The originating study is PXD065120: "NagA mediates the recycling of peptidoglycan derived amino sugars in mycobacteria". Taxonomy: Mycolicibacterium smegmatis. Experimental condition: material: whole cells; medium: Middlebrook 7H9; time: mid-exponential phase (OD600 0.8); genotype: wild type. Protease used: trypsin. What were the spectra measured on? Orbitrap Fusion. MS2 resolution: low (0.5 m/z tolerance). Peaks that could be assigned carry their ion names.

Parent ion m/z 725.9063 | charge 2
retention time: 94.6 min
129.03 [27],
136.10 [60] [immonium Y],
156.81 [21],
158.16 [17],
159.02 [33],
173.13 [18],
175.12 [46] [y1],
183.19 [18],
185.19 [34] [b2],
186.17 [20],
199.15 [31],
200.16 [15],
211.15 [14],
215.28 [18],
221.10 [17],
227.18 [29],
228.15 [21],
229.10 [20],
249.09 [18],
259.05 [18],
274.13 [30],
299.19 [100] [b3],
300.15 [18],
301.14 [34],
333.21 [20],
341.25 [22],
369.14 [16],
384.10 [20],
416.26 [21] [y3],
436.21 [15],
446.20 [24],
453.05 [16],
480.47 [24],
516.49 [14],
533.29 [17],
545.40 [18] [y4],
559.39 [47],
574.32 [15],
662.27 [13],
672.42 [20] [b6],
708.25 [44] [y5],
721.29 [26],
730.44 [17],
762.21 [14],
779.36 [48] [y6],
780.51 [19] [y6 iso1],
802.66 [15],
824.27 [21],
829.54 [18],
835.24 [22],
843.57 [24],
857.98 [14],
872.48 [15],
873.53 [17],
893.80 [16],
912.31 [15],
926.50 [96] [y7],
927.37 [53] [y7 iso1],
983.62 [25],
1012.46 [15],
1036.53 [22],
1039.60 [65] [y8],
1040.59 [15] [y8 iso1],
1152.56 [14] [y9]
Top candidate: LANLLFAYELQR 99%
Mods: none; Molecular formula: C68H107N17O18; Calculated monoisotopic mass: 1449.7980 Da; Error: +0.0 ppm; Intensity explained: 40%; Backbone bonds with an ion: 9 of 11; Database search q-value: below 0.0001; From protein: Short chain dehydrogenase (MSMEG_0863, A0QQS8); Taxon: Mycolicibacterium smegmatis